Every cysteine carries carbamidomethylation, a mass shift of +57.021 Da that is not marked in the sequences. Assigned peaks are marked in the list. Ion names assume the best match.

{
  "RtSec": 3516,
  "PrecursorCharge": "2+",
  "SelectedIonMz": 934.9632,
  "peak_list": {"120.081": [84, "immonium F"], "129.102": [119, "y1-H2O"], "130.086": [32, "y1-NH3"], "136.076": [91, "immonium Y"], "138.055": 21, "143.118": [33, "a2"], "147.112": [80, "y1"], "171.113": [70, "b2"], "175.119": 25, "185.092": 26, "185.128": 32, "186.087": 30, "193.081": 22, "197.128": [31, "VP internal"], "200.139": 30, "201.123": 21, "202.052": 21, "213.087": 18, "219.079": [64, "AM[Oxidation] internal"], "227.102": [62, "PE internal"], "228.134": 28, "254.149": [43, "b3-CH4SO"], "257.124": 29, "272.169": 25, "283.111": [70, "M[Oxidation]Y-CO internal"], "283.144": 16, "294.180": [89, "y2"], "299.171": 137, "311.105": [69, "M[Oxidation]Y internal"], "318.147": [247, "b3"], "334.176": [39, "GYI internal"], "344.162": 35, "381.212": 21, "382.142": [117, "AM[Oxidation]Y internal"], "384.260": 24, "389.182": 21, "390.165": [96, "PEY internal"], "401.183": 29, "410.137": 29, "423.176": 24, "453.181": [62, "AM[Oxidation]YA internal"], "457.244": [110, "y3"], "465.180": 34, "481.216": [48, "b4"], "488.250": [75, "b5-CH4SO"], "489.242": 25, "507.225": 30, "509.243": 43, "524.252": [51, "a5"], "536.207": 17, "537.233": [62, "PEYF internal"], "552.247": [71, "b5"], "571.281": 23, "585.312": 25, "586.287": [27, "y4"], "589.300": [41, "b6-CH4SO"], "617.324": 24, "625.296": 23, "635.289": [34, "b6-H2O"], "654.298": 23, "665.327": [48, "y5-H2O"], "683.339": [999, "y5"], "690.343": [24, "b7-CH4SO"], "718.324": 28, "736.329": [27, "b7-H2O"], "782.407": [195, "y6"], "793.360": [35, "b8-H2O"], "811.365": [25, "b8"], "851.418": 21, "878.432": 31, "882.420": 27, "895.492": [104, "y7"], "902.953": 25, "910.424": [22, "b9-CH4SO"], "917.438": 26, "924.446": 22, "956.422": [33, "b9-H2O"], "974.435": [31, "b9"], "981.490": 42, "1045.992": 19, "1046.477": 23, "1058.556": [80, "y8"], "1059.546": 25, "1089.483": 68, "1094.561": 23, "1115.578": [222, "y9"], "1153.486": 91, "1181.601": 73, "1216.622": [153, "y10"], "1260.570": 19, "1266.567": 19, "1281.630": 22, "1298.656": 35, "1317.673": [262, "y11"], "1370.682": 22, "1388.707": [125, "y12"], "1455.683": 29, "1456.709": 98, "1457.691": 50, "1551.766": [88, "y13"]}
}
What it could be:
#1 VAM[Oxidation]YATTGYIVPEYFK (prob. 0.99)
Modified residues: oxidation on M3; Chemical formula: C89H129N17O25S; Monoisotopic mass: 1867.9066 Da; Matched intensity: 72%; Cleavages seen: 14 of 15; Stretches of unproven order: V1-A2

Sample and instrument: The sample was digested using trypsin. Ions fragmented via HCD.